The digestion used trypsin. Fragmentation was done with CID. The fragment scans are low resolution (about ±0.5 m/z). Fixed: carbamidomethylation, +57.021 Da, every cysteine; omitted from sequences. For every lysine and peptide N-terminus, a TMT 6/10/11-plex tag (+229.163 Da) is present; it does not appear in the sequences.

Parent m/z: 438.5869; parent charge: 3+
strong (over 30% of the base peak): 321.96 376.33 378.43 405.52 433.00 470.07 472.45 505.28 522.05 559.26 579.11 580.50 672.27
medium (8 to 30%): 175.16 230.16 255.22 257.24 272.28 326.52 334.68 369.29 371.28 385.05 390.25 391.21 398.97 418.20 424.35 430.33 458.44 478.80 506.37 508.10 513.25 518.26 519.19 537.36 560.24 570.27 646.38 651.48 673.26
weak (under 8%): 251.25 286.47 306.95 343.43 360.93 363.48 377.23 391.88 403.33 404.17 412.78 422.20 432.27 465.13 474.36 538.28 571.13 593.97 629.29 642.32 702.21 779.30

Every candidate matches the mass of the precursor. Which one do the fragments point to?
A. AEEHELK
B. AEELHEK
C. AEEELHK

B

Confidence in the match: fairly high, 90%
Peak annotations: {"378.43": "y4 2+", "505.28": "y2", "405.52": "b5 2+", "559.26": "b3", "321.96": "y3 2+", "376.33": "y1", "672.27": "b4", "470.07": "b6 2+", "506.37": "y2 iso1", "673.26": "b4 iso1", "430.33": "b2", "560.24": "b3 iso1", "642.32": "y3", "377.23": "y1 iso1"}